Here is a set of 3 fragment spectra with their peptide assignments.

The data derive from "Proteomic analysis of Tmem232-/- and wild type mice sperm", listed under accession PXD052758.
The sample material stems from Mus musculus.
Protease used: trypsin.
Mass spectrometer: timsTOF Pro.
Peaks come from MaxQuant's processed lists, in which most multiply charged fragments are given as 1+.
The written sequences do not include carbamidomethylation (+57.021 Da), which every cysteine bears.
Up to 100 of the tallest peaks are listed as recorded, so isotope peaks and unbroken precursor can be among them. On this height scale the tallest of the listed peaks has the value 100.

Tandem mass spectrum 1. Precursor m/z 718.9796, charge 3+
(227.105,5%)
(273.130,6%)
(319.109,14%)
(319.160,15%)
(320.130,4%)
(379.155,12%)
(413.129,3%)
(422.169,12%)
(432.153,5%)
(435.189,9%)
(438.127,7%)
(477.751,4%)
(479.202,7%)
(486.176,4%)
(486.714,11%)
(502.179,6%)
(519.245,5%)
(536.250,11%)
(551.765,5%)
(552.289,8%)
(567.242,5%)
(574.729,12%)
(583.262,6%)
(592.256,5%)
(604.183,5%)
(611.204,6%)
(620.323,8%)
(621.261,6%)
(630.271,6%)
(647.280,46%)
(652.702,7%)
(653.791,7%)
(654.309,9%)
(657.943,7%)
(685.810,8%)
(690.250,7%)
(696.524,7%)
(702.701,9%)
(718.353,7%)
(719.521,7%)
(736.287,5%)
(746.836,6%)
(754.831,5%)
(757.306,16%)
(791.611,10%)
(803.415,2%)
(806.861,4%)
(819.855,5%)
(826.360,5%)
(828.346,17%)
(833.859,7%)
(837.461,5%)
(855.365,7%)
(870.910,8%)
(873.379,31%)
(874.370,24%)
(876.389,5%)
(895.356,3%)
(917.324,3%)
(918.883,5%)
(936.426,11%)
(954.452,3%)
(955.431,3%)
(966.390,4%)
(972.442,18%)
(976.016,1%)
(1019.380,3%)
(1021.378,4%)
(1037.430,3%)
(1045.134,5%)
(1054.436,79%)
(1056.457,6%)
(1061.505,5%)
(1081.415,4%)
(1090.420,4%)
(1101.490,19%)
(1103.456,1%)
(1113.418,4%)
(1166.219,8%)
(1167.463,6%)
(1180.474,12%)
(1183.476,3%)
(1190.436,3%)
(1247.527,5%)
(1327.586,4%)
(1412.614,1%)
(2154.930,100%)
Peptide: KSCAAEPEVEPEAHEGDGDK (90%)
PTMs: only the fixed ones | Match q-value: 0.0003 | Source protein: Hepatoma-derived growth factor (Hdgf, P51859) | Protein positions: 106-125 | Species: Mus musculus | Observed mass: 2153.917 Da
Identified fragments: 2154.930 prec | 1054.436 y10 | 647.280 b6 | 873.379 b8 | 1101.490 b10 | 972.442 b9 | 828.346 y8 | 757.306 y7 | 319.160 y3 | 379.155 y7(2+) | 479.202 y9(2+) | 855.365 b8-H2O | 621.261 PEAHEG internal | 592.256 y11(2+) | 918.883 b17(2+) | 754.831 y14(2+) | 432.153 CAAE internal | 1327.586 b12 | 1183.476 y11 | 955.431 b9-NH3 | 954.452 b9-H2O | 1037.430 y10-NH3

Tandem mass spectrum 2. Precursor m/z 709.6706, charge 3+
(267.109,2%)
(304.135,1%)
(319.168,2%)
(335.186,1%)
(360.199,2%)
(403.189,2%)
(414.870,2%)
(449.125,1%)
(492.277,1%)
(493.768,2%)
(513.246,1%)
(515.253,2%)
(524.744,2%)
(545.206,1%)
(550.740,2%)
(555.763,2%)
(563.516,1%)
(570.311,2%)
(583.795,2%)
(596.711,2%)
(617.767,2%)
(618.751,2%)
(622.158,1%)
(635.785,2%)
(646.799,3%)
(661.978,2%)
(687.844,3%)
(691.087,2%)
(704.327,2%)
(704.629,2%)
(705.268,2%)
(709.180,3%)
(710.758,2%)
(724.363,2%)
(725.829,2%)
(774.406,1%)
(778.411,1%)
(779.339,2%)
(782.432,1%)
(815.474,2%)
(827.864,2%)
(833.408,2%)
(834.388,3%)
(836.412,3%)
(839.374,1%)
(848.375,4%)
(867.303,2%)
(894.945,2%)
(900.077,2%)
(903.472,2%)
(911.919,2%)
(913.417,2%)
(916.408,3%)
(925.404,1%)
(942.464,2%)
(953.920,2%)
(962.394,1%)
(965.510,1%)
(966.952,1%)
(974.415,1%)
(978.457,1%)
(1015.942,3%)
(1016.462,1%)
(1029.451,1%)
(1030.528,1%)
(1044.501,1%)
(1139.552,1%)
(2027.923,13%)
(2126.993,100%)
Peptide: VPVHHTWGNHEFYNFSR (90%)
PTMs: none | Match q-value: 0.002 | Source protein: Manganese-dependent ADP-ribose/CDP-alcohol diphosphatase (Adprm, Q99KS6) | Protein positions: 102-118 | Species: Mus musculus | Observed mass: 2125.990 Da
Identified fragments: 2126.993 prec | 2027.923 y16 | 916.408 y14(2+) | 635.785 y10(2+) | 779.339 y12(2+) | 570.311 b5 | 833.408 y6 | 839.374 y13-NH3(2+)

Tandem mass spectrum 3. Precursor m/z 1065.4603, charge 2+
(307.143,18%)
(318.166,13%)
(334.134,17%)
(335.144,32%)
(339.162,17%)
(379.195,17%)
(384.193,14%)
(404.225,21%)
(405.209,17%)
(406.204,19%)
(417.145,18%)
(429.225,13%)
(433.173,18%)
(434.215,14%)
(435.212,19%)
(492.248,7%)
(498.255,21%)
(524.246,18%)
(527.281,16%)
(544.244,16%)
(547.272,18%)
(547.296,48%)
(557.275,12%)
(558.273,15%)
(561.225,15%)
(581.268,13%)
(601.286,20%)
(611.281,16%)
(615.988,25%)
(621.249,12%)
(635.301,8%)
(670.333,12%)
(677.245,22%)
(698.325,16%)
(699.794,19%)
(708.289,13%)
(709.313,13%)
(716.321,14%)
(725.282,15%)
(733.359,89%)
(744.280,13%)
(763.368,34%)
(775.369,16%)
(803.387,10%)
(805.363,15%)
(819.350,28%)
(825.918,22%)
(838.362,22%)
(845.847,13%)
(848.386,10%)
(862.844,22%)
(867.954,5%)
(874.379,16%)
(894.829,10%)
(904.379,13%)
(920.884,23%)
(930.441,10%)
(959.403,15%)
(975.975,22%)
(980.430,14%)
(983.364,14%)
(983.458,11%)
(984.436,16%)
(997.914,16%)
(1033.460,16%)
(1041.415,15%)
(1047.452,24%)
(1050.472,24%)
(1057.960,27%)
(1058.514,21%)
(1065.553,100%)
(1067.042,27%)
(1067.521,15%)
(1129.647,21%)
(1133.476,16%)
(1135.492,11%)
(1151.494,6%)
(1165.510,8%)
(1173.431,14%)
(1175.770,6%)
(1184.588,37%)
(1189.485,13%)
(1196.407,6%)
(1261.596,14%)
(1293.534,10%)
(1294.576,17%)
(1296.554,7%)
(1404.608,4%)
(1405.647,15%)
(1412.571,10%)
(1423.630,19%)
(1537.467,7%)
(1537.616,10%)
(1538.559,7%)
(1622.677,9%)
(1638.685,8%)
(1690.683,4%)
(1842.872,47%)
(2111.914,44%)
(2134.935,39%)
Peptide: VSFASTDEQDAMDGELVCR (99%)
PTMs: only the fixed ones | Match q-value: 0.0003 | Source protein: Exportin-7 (Xpo7, Q9EPK7) | Protein positions: 508-526 | Species: Mus musculus | Observed mass: 2128.906 Da
Identified fragments: 733.359 y6 | 547.296 y4 | 335.144 y2 | 819.350 b8-H2O | 1050.472 y9 | 405.209 b4 | 1133.476 b11-H2O | 1033.460 y9-NH3 | 716.321 y6-NH3 | 434.215 y3 | 1537.616 y13 | 848.386 y7 | 1293.534 y11 | 1165.510 y10 | 1638.685 y14 | 492.248 b5 | 1151.494 b11 | 1404.608 y12-H2O